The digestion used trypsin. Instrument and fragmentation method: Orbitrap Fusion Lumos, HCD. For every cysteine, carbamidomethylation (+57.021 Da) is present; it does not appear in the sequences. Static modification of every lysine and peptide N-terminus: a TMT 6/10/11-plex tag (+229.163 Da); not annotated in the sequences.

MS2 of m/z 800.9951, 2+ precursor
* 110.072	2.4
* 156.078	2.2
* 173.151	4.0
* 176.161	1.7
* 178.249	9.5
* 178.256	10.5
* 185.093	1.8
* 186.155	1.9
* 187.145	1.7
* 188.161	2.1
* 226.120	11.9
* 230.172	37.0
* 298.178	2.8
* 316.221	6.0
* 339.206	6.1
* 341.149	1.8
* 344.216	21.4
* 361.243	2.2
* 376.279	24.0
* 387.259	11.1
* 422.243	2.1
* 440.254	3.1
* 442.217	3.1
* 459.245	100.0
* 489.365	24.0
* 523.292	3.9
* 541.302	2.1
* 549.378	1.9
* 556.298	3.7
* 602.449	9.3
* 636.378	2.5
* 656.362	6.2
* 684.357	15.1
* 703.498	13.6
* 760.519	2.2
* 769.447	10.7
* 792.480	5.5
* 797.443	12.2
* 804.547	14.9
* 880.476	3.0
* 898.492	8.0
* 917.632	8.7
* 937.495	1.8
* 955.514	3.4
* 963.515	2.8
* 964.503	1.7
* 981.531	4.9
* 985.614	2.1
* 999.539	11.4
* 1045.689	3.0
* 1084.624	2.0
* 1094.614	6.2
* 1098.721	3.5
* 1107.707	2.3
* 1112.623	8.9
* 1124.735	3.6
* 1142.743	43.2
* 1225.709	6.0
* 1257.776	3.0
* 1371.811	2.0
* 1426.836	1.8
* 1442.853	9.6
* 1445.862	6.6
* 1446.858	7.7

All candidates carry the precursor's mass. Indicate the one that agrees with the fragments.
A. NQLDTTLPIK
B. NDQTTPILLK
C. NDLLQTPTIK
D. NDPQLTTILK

Answer: D
Ion types: b and y; matched: 6 for A, 10 for B, 8 for C and 18 for D.

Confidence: 99%
Peak assignments:
226.120: int. PQ
230.172: cleaved tag
316.221: a1
339.206: int. PQL
341.149: int. DPQ
344.216: b1
376.279: y1
440.254: int. PQLT
442.217: b2-NH3
459.245: b2
489.365: y2
541.302: int. PQLTT
556.298: b3
602.449: y3
656.362: a4
684.357: b4
703.498: y4
769.447: a5
792.480: parent-NH3(2+)
797.443: b5
804.547: y5
880.476: b6-H2O
898.492: b6
917.632: y6
981.531: b7-H2O
999.539: b7
1045.689: y7
1084.624: a8
1094.614: b8-H2O
1112.623: b8
1124.735: y8-H2O
1142.743: y8
1225.709: b9
1257.776: y9